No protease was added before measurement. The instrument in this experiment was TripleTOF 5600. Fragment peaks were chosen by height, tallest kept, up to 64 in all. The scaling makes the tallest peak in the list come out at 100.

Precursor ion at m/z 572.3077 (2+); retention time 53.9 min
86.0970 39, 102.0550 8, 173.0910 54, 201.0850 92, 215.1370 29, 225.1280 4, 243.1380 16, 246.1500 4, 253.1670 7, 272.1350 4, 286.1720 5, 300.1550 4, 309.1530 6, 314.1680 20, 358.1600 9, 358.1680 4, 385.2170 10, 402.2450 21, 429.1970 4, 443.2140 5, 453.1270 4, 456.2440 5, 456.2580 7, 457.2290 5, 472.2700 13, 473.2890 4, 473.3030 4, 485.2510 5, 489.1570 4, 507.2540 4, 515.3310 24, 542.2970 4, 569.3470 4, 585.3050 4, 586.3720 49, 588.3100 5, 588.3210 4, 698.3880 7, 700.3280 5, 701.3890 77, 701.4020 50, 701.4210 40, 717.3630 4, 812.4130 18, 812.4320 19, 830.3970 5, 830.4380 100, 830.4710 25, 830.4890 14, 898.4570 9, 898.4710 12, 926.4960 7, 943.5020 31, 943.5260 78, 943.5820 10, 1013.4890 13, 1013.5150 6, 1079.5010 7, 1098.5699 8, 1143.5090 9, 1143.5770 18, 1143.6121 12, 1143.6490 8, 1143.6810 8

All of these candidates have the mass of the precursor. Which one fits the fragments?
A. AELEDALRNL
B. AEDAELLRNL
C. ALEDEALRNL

Choose A, AELEDALRNL.

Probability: 99%
Identified fragments: y3 = 402.2450 | y4 = 515.3310 | y5 = 586.3720 | y6 = 701.3890 | y7 = 830.4380 | y8 = 943.5260 | y8^2 = 472.2700 | b2 = 201.0850 | b3 = 314.1680 | b4 = 443.2140 | b8 = 898.4570 | y3-NH3 = 385.2170 | y5-NH3 = 569.3470 | y7-H2O = 812.4320 | y8-NH3 = 926.4960 | a2 = 173.0910 | a3 = 286.1720 | internal-DAL = 300.1550 | internal-LED = 358.1600 | internal-LEDA = 429.1970 | internal-DALR = 456.2580 | L/I immonium = 86.0970 | E immonium = 102.0550